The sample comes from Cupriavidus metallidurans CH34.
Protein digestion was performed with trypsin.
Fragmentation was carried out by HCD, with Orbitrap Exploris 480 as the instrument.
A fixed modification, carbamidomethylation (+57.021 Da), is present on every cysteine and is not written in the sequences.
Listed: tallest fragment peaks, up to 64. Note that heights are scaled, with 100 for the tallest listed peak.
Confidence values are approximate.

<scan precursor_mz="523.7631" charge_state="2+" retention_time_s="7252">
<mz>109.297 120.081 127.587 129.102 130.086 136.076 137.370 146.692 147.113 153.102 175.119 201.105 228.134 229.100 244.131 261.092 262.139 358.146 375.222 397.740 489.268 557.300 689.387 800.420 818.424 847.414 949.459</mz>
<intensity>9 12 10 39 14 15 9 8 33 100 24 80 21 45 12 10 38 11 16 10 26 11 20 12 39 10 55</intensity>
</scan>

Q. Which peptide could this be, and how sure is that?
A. PMESINIDK
Confidence in the match: near certain
Competing matches: none found

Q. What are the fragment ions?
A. y1-H2O 129.10 | y1-NH3 130.09 | y1 147.11 | a2 201.11 | int(IN) 228.13 | b2 229.10 | y2-H2O 244.13 | int(ME) 261.09 | y2 262.14 | b3 358.15 | y3 375.22 | y4 489.27 | y6 689.39 | y7-H2O 800.42 | y7 818.42 | y8 949.46

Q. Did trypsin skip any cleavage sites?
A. Zero missed sites.

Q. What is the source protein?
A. 3-isopropylmalate dehydratase large subunit (leuC, Q1LKH4), residues 333 to 341.

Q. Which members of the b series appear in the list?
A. b2 and b3.